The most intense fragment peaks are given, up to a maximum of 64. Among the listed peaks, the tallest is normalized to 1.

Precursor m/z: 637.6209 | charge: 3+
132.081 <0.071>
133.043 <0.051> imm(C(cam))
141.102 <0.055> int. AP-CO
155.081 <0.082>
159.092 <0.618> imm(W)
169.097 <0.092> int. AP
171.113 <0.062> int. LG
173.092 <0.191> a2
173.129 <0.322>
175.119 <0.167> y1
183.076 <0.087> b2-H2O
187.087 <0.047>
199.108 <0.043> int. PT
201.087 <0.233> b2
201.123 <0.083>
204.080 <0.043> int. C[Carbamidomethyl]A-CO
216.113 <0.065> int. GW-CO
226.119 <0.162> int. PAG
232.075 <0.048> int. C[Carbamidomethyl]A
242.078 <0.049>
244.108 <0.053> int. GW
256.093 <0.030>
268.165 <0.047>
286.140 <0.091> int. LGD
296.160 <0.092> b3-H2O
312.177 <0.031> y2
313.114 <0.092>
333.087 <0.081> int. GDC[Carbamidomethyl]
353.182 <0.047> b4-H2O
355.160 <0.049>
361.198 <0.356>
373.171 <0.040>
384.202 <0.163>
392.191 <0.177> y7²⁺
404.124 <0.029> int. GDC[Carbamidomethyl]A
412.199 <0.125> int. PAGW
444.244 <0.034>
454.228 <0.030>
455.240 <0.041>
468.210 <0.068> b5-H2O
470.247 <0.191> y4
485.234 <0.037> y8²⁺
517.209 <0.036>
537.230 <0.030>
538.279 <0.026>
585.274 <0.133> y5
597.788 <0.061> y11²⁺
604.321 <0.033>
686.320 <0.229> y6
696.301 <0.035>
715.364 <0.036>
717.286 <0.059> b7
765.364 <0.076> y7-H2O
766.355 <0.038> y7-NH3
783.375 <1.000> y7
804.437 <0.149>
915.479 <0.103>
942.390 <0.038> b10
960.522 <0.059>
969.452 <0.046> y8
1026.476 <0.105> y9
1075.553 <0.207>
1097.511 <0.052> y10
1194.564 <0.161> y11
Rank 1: EALGDC[Carbamidomethyl]APAGWPTDSAHR
Confidence: very high
PTMs: carbamidomethylation on C6 | Calculated mass: 1909.8377 Da | Share of listed intensity explained: 69% | Cleavages seen: 11 of 17 | Measured neutral mass: 1909.841 Da

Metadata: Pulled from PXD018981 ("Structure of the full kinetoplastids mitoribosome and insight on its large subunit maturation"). The study covers Leishmania tarentolae and Trypanosoma cruzi cruzi. Proteins precipitated in cold ammonium acetate/methanol, digested with trypsin, analysed by nanoLC-MS/MS on a Q Exactive Plus with EASY-nanoLC 1000, label-free. Digestion was done with trypsin. The technique used to fragment the peptides was HCD.